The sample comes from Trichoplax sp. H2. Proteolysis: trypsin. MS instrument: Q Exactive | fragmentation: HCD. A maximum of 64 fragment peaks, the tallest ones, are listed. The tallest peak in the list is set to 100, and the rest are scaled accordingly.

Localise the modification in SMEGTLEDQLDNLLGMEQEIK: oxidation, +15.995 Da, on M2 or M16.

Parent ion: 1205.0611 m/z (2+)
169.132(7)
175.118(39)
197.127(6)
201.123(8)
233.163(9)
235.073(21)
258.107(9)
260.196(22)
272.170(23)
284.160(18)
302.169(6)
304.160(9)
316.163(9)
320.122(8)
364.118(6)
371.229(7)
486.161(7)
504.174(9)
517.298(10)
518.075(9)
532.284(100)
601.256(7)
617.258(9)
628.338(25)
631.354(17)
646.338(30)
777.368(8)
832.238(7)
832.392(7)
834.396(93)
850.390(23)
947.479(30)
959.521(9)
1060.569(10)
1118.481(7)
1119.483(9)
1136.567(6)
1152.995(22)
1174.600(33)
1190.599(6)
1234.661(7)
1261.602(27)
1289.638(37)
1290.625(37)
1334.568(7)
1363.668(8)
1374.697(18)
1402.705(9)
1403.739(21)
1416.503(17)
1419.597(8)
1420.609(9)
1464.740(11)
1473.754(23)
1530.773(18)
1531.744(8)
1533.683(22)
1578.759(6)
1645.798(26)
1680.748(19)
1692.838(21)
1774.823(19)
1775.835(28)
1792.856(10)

The fragment evidence, y7 at 834.396, y10 at 1174.600 and y11 at 1289.638, agrees with M2 but not with M16. The site turns out to be M2: SM(+15.99)EGTLEDQLDNLLGMEQEIK.

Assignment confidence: 0.99
Peak annotations:
235.07,b2
260.20,y2
364.12,b3
371.23,y3-H2O
504.17,b5-H2O
517.30,y4
617.26,b6-H2O
628.34,y5-H2O
646.34,y5
777.37,y6
834.40,y7
947.48,y8
1060.57,y9
1174.60,y10
1289.64,y11
1402.71,y12
1530.77,y13
1645.80,y14
1774.82,y15
1775.84,y15 isotope